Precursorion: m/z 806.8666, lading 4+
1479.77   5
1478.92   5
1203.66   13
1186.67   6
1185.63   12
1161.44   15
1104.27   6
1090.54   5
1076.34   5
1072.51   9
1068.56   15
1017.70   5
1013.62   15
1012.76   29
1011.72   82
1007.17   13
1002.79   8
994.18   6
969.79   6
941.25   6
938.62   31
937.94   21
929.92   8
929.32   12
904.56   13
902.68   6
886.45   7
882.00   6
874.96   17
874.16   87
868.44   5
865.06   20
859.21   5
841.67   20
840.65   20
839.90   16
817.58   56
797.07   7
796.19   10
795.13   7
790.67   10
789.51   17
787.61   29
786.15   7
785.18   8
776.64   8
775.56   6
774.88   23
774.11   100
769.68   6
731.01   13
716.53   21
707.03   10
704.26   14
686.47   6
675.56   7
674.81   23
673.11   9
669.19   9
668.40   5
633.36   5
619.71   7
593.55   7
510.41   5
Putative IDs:
1. STESDLATVDAIFQISDSPESVEEGEM[Oxidation]HGK [near certain]
Mods: oxidation on M27; Chemical formula: C134H210N34O56S; Precursor error: +0.7 ppm; Bond coverage: 12 of 29; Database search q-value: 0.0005; Neutral mass: 3223.437 Da; Order taken from the database: S1-D5, T8-V9, D10-A11, P19-K30
Peak assignments: b6 at 633.36 | y12^2 at 673.11 | y18^3 at 674.81 | b7-H2O at 686.47 | b7 at 704.26 | y13^2 at 716.53 | y14^2 at 774.11 | b15-H2O^2 or b8-H2O at 787.61 | y15^2 at 817.58 | b16^2 at 839.90 | y24^3 or y16-H2O^2 at 865.06 | y16^2 at 874.16 | b9-H2O at 886.45 | y25^3 at 902.68 | b9 at 904.56 | y17^2 at 937.94 | y18^2 at 1011.72 | b11-H2O at 1072.51 | b11 at 1090.54 | y21^2 at 1161.44 | b12-H2O at 1185.63 | b12-H2O M+1 at 1186.67 | b12 at 1203.66 | b14 at 1478.92 | b14 M+1 at 1479.77

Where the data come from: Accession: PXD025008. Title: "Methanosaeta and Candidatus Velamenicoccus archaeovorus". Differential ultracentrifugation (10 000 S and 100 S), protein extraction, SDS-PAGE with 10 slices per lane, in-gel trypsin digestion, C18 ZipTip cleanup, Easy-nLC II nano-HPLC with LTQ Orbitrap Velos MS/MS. The proteins were cleaved with trypsin. Fragmentation: CID; instrument: LTQ Orbitrap Velos. The fragment scans are low resolution (about ±0.5 m/z).